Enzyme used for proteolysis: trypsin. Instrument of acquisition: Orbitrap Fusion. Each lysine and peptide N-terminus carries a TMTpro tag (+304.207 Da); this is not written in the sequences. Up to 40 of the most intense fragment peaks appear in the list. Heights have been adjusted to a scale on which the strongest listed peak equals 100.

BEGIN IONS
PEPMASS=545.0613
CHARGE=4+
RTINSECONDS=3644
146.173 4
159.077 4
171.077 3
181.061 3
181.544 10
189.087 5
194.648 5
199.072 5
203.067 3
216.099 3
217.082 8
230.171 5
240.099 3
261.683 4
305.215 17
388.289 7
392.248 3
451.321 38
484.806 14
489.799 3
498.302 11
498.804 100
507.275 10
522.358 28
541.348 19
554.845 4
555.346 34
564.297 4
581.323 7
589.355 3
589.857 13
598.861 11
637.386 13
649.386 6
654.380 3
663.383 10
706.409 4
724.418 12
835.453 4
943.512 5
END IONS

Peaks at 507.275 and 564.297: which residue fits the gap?
The interval measures 57.022 and matches glycine (G), residue mass 57.021.

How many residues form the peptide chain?
12 residues.

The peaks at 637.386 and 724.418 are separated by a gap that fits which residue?
Here the gap is 87.032, a match for serine (S) with its residue mass of 87.032.

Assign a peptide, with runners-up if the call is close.
SDGKISEQSDAK
Confidence: 99%
Also possible: none

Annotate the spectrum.
189.087 is int SE-28; 199.072 is int SE-18; 203.067 is int SD; 216.099 is int QS; 217.082 is int SE; 261.683 is y2^2; 305.215 is cleaved tag; 392.248 is b1; 451.321 is y1; 489.799 is b4-18^2; 498.804 is b4^2; 507.275 is b2; 522.358 is y2; 555.346 is b5^2; 564.297 is b3; 589.857 is b6-18^2; 598.861 is b6^2; 637.386 is y3; 654.380 is b7-18^2; 663.383 is b7^2; 706.409 is y4-18; 724.418 is y4; 835.453 is y5-17

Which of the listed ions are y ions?
y1, y2, y3 and y4.

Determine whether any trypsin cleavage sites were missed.
The chain stayed uncut after K4, which makes 1.

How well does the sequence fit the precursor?
Error +0.2 ppm vs. calculated m/z 545.0612.

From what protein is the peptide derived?
ATP synthase F(1) complex subunit alpha, mitochondrial (Atp5f1a, Q03265), residues 528 to 539.